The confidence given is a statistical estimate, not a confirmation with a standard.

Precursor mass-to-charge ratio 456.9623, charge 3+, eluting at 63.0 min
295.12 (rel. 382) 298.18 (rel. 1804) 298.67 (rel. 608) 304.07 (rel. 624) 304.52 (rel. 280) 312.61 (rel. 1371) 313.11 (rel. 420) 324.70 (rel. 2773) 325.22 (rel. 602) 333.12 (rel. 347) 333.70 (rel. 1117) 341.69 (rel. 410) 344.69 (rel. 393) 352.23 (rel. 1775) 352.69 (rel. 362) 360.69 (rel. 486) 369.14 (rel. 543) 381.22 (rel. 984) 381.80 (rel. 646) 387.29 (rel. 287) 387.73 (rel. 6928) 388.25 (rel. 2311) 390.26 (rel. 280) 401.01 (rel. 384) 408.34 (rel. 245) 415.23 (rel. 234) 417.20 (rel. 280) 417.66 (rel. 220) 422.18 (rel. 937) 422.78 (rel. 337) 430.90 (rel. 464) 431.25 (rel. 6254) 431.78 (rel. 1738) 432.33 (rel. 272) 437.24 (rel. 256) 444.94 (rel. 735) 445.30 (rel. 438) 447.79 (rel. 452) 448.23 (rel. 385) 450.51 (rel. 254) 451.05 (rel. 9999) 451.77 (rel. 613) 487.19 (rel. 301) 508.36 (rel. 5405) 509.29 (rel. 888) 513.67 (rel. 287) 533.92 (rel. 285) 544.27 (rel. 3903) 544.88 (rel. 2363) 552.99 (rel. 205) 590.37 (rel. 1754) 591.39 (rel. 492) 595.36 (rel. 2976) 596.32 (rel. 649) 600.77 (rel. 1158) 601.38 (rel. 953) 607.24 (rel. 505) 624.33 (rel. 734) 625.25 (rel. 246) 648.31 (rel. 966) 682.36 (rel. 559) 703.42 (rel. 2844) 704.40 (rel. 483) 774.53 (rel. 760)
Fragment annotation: [(508.36, "y2+"), (595.36, "y3+"), (298.18, "y3++"), (333.70, "y4++"), (390.26, "y5++"), (590.37, "b3+"), (703.42, "b4+"), (352.23, "b4++"), (774.53, "b5+"), (387.73, "b5++"), (431.25, "b6++"), (324.70, "y4-H2O++"), (381.22, "y5-H2O++"), (509.29, "y2+ iso1"), (591.39, "b3+ iso1"), (596.32, "y3+ iso1"), (704.40, "b4+ iso1")]
Potential peptides:
1. [TMTpro]-TLALASGK[TMTpro] (99%)
Mods: a TMTpro tag on the N-terminus and a TMTpro tag on K8 | Formula: C49[13C]14H111N11[15N]4O17 | Calculated mass: 1367.8633 Da | Backbone bonds with an ion: 4 of 7 | Protein's organism: Streptomyces formicae

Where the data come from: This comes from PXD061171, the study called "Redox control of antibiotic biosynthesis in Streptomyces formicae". organism=Streptomyces formicae. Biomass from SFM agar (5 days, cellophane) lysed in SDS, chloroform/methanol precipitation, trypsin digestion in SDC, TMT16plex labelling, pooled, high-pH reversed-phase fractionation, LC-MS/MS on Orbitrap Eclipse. Sample conditions: material: whole-cell biomass; medium: SFM agar; time: 5 days growth. The protease here was trypsin. For these measurements the instrument was Orbitrap Eclipse and fragmentation was done by CID. Low-resolution MS/MS; allow 0.5 m/z on fragment masses.